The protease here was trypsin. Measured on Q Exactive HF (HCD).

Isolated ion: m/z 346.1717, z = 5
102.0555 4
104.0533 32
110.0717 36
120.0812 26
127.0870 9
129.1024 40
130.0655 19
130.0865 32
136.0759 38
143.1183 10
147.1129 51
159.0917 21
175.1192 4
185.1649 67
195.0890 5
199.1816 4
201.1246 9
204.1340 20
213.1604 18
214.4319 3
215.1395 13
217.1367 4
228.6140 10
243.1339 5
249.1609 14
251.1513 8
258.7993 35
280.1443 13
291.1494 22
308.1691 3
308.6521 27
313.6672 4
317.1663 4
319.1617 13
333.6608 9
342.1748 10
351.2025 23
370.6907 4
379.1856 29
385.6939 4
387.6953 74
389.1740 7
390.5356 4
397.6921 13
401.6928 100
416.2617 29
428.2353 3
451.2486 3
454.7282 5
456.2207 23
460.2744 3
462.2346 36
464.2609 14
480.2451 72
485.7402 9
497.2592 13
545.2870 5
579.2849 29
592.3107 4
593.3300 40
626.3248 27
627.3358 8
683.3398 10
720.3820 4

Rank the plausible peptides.
MRRDGWPAMGIHGDK
Conf.: 99%

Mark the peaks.
M immonium 104.0533, H immonium 110.0717, y(1)-H2O 129.1024, y(1)-NH3 130.0865, y(1) 147.1129, W immonium 159.0917, y(4)++ 228.6140, b(4)++ 280.1443, b(5)++ 308.6521, y(6)++ 313.6672, y(3) 319.1617, y(7)++ 379.1856, b(6)++ 401.6928, internal RRD 428.2353, y(4) 456.2207, b(8)++ 485.7402, y(6) 626.3248

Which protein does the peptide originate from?
Probable ATP-dependent RNA helicase DDX5 (Ddx5, Q61656), residues 361 to 375.